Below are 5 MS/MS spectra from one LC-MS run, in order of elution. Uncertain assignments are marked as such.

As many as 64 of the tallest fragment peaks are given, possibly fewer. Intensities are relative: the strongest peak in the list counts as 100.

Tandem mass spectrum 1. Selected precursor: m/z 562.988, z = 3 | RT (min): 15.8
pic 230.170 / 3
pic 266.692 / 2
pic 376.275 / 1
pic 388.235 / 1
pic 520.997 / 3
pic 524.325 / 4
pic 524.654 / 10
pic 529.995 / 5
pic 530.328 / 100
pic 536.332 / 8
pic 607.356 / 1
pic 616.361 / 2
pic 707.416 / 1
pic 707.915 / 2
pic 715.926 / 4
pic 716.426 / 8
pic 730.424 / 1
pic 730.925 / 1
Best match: (tmt)-ASK(tmt)S(ph)QDRK(tmt) (60%); alternatively (tmt)-AS(ph)K(tmt)SQDRK(tmt) (30%)
Observed mass: 1685.942 Da
Ion assignments, taking the likeliest candidate:
pic 230.170 / 3 <intact tag>
pic 266.692 / 2 <y2^2>
pic 376.275 / 1 <y1>
pic 388.235 / 1 <b2>
pic 520.997 / 3 <?>
pic 524.325 / 4 <?>
pic 524.654 / 10 <?>
pic 529.995 / 5 <?>
pic 530.328 / 100 <precursor-H3PO4^3>
pic 536.332 / 8 <?>
pic 607.356 / 1 <b7-H3PO4^2>
pic 616.361 / 2 <?>
pic 707.416 / 1 <?>
pic 707.915 / 2 <?>
pic 715.926 / 4 <?>
pic 716.426 / 8 <?>
pic 730.424 / 1 <?>
pic 730.925 / 1 <?>

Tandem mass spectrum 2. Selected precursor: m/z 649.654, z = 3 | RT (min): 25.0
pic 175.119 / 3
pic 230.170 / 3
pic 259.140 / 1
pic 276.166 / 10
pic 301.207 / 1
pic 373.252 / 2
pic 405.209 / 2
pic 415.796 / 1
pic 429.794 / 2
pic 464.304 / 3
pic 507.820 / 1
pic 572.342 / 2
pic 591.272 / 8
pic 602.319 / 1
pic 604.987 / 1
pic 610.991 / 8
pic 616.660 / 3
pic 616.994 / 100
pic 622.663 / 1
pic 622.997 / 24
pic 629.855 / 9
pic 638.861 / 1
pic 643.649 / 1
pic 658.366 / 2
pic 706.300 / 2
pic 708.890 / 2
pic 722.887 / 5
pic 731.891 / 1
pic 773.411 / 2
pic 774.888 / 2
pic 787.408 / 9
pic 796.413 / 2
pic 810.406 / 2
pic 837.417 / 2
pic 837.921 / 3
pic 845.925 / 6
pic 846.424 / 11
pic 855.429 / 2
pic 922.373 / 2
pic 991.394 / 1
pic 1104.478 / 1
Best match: (tmt)-ASK(tmt)IS(ph)SEDGEETR (98%)
Formula: C71[13C]8H134N19[15N]2O33P | Observed mass: 1945.940 Da
Ion assignments:
pic 175.119 / 3 <y1>
pic 230.170 / 3 <intact tag>
pic 259.140 / 1 <y2-NH3>
pic 276.166 / 10 <y2>
pic 301.207 / 1 <b1>
pic 373.252 / 2 <b3^2>
pic 405.209 / 2 <y3>
pic 415.796 / 1 <?>
pic 429.794 / 2 <b4^2>
pic 464.304 / 3 <b5-H3PO4^2>
pic 507.820 / 1 <b6-H3PO4^2>
pic 572.342 / 2 <b7-H3PO4^2>
pic 591.272 / 8 <y5>
pic 602.319 / 1 <?>
pic 604.987 / 1 <?>
pic 610.991 / 8 <?>
pic 616.660 / 3 <?>
pic 616.994 / 100 <precursor-H3PO4^3>
pic 622.663 / 1 <?>
pic 622.997 / 24 <?>
pic 629.855 / 9 <b8-H3PO4^2>
pic 638.861 / 1 <?>
pic 643.649 / 1 <precursor-H2O^3>
pic 658.366 / 2 <b9-H3PO4^2>
pic 706.300 / 2 <y6>
pic 708.890 / 2 <?>
pic 722.887 / 5 <b10-H3PO4^2>
pic 731.891 / 1 <?>
pic 773.411 / 2 <?>
pic 774.888 / 2 <y12-H3PO4^2>
pic 787.408 / 9 <b11-H3PO4^2>
pic 796.413 / 2 <?>
pic 810.406 / 2 <?>
pic 837.417 / 2 <?>
pic 837.921 / 3 <?>
pic 845.925 / 6 <?>
pic 846.424 / 11 <?>
pic 855.429 / 2 <?>
pic 922.373 / 2 <y8>
pic 991.394 / 1 <y9-H3PO4>
pic 1104.478 / 1 <y10-H3PO4>

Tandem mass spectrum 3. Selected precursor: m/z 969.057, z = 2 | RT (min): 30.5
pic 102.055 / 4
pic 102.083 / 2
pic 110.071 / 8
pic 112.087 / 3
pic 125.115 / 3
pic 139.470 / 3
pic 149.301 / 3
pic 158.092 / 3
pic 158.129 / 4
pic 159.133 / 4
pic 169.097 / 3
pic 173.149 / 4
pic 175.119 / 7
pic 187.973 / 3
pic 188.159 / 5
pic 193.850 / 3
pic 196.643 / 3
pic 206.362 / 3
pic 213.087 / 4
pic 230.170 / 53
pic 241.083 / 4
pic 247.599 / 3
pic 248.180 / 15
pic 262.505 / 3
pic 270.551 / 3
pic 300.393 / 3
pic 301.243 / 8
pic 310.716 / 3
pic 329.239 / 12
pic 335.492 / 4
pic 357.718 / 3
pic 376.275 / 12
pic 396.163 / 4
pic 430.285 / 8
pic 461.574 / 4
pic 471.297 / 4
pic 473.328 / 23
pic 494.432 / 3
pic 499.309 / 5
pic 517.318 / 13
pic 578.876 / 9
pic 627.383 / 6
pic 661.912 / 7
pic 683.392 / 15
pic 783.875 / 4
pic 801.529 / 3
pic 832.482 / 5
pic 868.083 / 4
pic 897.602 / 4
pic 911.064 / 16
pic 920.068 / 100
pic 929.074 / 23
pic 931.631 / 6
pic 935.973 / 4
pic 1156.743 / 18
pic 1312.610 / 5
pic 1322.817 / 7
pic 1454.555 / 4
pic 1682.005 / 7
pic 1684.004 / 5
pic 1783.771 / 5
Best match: (tmt)-VTSPS(ph)PQK(tmt)TPK(tmt) (99%)
Formula: C75[13C]12H149N17[15N]3O26P | Observed mass: 1936.099 Da
Ion assignments:
pic 102.055 / 4 <?>
pic 102.083 / 2 <?>
pic 110.071 / 8 <?>
pic 112.087 / 3 <?>
pic 125.115 / 3 <?>
pic 139.470 / 3 <?>
pic 149.301 / 3 <?>
pic 158.092 / 3 <?>
pic 158.129 / 4 <?>
pic 159.133 / 4 <?>
pic 169.097 / 3 <?>
pic 173.149 / 4 <?>
pic 175.119 / 7 <?>
pic 187.973 / 3 <?>
pic 188.159 / 5 <?>
pic 193.850 / 3 <?>
pic 196.643 / 3 <?>
pic 206.362 / 3 <?>
pic 213.087 / 4 <?>
pic 230.170 / 53 <intact tag>
pic 241.083 / 4 <?>
pic 247.599 / 3 <?>
pic 248.180 / 15 <?>
pic 262.505 / 3 <?>
pic 270.551 / 3 <?>
pic 300.393 / 3 <?>
pic 301.243 / 8 <a1>
pic 310.716 / 3 <?>
pic 329.239 / 12 <b1>
pic 335.492 / 4 <?>
pic 357.718 / 3 <?>
pic 376.275 / 12 <y1>
pic 396.163 / 4 <?>
pic 430.285 / 8 <b2>
pic 461.574 / 4 <?>
pic 471.297 / 4 <?>
pic 473.328 / 23 <y2>
pic 494.432 / 3 <?>
pic 499.309 / 5 <b3-H2O>
pic 517.318 / 13 <b3>
pic 578.876 / 9 <y6^2>
pic 627.383 / 6 <?>
pic 661.912 / 7 <y8-H3PO4^2>
pic 683.392 / 15 <b5-H3PO4>
pic 783.875 / 4 <?>
pic 801.529 / 3 <?>
pic 832.482 / 5 <?>
pic 868.083 / 4 <?>
pic 897.602 / 4 <?>
pic 911.064 / 16 <?>
pic 920.068 / 100 <precursor-H3PO4^2>
pic 929.074 / 23 <?>
pic 931.631 / 6 <y4>
pic 935.973 / 4 <?>
pic 1156.743 / 18 <y6>
pic 1312.610 / 5 <?>
pic 1322.817 / 7 <y8-H3PO4>
pic 1454.555 / 4 <?>
pic 1682.005 / 7 <?>
pic 1684.004 / 5 <?>
pic 1783.771 / 5 <?>

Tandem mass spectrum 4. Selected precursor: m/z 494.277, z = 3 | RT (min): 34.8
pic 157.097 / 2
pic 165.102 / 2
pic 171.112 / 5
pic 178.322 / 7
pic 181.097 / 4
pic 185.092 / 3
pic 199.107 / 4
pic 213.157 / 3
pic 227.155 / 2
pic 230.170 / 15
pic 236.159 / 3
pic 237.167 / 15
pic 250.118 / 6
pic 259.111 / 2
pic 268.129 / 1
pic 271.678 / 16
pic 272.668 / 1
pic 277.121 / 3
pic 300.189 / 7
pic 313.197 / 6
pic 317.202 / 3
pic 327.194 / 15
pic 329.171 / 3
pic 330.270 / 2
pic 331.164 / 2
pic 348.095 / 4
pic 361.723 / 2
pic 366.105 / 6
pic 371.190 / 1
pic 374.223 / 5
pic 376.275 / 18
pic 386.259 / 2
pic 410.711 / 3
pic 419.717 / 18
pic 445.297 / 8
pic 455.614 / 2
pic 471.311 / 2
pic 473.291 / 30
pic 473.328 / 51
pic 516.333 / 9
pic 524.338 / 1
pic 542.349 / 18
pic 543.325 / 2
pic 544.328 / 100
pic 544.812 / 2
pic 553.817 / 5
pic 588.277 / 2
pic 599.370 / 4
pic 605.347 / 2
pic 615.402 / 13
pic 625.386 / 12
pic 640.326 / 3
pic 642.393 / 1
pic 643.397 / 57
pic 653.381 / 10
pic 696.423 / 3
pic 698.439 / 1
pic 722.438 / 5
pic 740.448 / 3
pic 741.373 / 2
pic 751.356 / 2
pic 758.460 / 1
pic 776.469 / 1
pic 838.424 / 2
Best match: (tmt)-SGVAVPTS(ph)PK(tmt) (99%)
Formula: C57[13C]8H112N13[15N]2O21P | Observed mass: 1479.809 Da
Ion assignments:
pic 157.097 / 2 <int. GV>
pic 165.102 / 2 <?>
pic 171.112 / 5 <int. VA>
pic 178.322 / 7 <?>
pic 181.097 / 4 <int. PT-H2O>
pic 185.092 / 3 <?>
pic 199.107 / 4 <int. PT>
pic 213.157 / 3 <?>
pic 227.155 / 2 <?>
pic 230.170 / 15 <intact tag>
pic 236.159 / 3 <?>
pic 237.167 / 15 <y2^2>
pic 250.118 / 6 <?>
pic 259.111 / 2 <?>
pic 268.129 / 1 <?>
pic 271.678 / 16 <y3-H3PO4^2>
pic 272.668 / 1 <?>
pic 277.121 / 3 <?>
pic 300.189 / 7 <?>
pic 313.197 / 6 <?>
pic 317.202 / 3 <b1>
pic 327.194 / 15 <?>
pic 329.171 / 3 <?>
pic 330.270 / 2 <?>
pic 331.164 / 2 <?>
pic 348.095 / 4 <int. PTS(ph)-H2O>
pic 361.723 / 2 <?>
pic 366.105 / 6 <int. PTS(ph)>
pic 371.190 / 1 <y4^2>
pic 374.223 / 5 <b2>
pic 376.275 / 18 <y1>
pic 386.259 / 2 <?>
pic 410.711 / 3 <y5-H2O^2>
pic 419.717 / 18 <y5^2>
pic 445.297 / 8 <a3>
pic 455.614 / 2 <?>
pic 471.311 / 2 <?>
pic 473.291 / 30 <b3>
pic 473.328 / 51 <y2>
pic 516.333 / 9 <a4>
pic 524.338 / 1 <?>
pic 542.349 / 18 <y3-H3PO4>
pic 543.325 / 2 <?>
pic 544.328 / 100 <b4>
pic 544.812 / 2 <?>
pic 553.817 / 5 <?>
pic 588.277 / 2 <?>
pic 599.370 / 4 <?>
pic 605.347 / 2 <?>
pic 615.402 / 13 <a5>
pic 625.386 / 12 <b5-H2O>
pic 640.326 / 3 <y3>
pic 642.393 / 1 <?>
pic 643.397 / 57 <b5>
pic 653.381 / 10 <?>
pic 696.423 / 3 <?>
pic 698.439 / 1 <?>
pic 722.438 / 5 <b6-H2O>
pic 740.448 / 3 <b6>
pic 741.373 / 2 <y4>
pic 751.356 / 2 <?>
pic 758.460 / 1 <?>
pic 776.469 / 1 <?>
pic 838.424 / 2 <y5>

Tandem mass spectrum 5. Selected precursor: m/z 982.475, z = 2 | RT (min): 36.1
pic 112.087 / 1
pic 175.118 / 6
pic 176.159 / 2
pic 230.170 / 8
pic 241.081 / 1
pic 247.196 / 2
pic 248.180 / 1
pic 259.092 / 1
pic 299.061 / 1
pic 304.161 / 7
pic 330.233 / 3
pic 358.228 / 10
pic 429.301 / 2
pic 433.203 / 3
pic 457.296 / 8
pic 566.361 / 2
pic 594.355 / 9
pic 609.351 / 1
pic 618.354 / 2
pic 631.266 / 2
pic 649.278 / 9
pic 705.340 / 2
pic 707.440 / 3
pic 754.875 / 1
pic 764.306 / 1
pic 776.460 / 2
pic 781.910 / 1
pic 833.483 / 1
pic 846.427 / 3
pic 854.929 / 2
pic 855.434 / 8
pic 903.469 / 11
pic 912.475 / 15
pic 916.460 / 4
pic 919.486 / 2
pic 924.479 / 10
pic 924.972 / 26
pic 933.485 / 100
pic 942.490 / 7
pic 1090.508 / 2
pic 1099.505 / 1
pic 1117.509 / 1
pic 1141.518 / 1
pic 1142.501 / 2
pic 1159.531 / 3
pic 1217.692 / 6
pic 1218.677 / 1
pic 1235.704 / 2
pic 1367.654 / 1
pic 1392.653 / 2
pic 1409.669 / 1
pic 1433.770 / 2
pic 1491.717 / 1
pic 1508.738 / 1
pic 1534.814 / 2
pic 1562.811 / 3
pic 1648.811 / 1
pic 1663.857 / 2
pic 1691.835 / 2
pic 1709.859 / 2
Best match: (tmt)-QVHIS(ph)GIRDSEEER (99%)
Formula: C75[13C]4H132N24[15N]O31P | Observed mass: 1962.935 Da
Ion assignments:
pic 112.087 / 1 <imm R-NH3>
pic 175.118 / 6 <y1>
pic 176.159 / 2 <?>
pic 230.170 / 8 <intact tag>
pic 241.081 / 1 <int. EE-H2O>
pic 247.196 / 2 <?>
pic 248.180 / 1 <?>
pic 259.092 / 1 <int. EE>
pic 299.061 / 1 <?>
pic 304.161 / 7 <y2>
pic 330.233 / 3 <a1>
pic 358.228 / 10 <b1>
pic 429.301 / 2 <a2>
pic 433.203 / 3 <y3>
pic 457.296 / 8 <b2>
pic 566.361 / 2 <a3>
pic 594.355 / 9 <b3>
pic 609.351 / 1 <b9-H3PO4^2>
pic 618.354 / 2 <?>
pic 631.266 / 2 <y5-H2O>
pic 649.278 / 9 <y5>
pic 705.340 / 2 <y12-H3PO4^2>
pic 707.440 / 3 <b4>
pic 754.875 / 1 <y13-H3PO4^2>
pic 764.306 / 1 <y6>
pic 776.460 / 2 <b5-H3PO4>
pic 781.910 / 1 <b12-H3PO4^2>
pic 833.483 / 1 <b6-H3PO4>
pic 846.427 / 3 <b13-H3PO4^2>
pic 854.929 / 2 <?>
pic 855.434 / 8 <?>
pic 903.469 / 11 <?>
pic 912.475 / 15 <?>
pic 916.460 / 4 <?>
pic 919.486 / 2 <?>
pic 924.479 / 10 <?>
pic 924.972 / 26 <?>
pic 933.485 / 100 <precursor-H3PO4^2>
pic 942.490 / 7 <?>
pic 1090.508 / 2 <y9>
pic 1099.505 / 1 <?>
pic 1117.509 / 1 <?>
pic 1141.518 / 1 <?>
pic 1142.501 / 2 <?>
pic 1159.531 / 3 <y10-H3PO4>
pic 1217.692 / 6 <b9-H3PO4>
pic 1218.677 / 1 <?>
pic 1235.704 / 2 <?>
pic 1367.654 / 1 <?>
pic 1392.653 / 2 <?>
pic 1409.669 / 1 <y12-H3PO4>
pic 1433.770 / 2 <b11-H3PO4>
pic 1491.717 / 1 <?>
pic 1508.738 / 1 <y13-H3PO4>
pic 1534.814 / 2 <?>
pic 1562.811 / 3 <b12-H3PO4>
pic 1648.811 / 1 <?>
pic 1663.857 / 2 <?>
pic 1691.835 / 2 <?>
pic 1709.859 / 2 <?>

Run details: This sample is of Mus musculus origin. Recorded for this sample: strain: C57BL/6J; material: quadriceps muscle; extract: TiO2 phosphopeptide enrichment (acetyl-lysine flow-through); sex: female; mixed groups: young, aged, aged + Corylin, pooled reference. Cleaved with trypsin. Instrument = Orbitrap Fusion Lumos.